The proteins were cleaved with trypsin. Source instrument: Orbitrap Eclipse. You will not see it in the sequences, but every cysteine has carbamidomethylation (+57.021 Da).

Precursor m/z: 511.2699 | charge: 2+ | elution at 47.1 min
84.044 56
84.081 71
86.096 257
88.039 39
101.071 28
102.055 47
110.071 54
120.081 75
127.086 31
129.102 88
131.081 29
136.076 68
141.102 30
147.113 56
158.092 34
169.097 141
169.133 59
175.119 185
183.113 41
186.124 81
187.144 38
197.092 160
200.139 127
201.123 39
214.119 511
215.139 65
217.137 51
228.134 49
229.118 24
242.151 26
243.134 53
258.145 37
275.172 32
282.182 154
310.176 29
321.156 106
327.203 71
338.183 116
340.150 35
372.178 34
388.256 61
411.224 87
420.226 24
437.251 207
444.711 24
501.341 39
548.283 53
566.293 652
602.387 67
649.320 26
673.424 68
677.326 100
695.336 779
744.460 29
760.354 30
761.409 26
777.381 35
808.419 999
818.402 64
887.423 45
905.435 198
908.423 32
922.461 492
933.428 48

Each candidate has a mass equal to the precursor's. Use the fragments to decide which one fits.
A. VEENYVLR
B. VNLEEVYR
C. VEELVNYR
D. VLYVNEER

It is B, VNLEEVYR.

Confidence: 99%
Peak annotations: 84.044 imm(E-H2O), 86.096 imm(L/I), 102.055 imm(E), 136.076 imm(Y), 158.092 y1-NH3, 175.119 y1, 186.124 a2, 197.092 b2-NH3, 200.139 int. NL-CO, 201.123 int. EV-CO, 214.119 b2, 215.139 int. LE-CO, 228.134 int. NL, 229.118 int. EV, 243.134 int. LE, 310.176 b3-NH3, 321.156 y2-NH3, 327.203 b3, 338.183 y2, 372.178 int. LEE, 420.226 y3-NH3, 437.251 y3, 548.283 y4-H2O, 566.293 y4, 677.326 y5-H2O, 695.336 y5, 808.419 y6, 905.435 y7-NH3, 922.461 y7
Probable second peptide in the scan: EGDKVTASAATLLQK (3+), giving 147.113 y1, 275.172 y2, 388.256 y3, 501.341 y4, 602.387 y5, 673.424 y6, 744.460 y7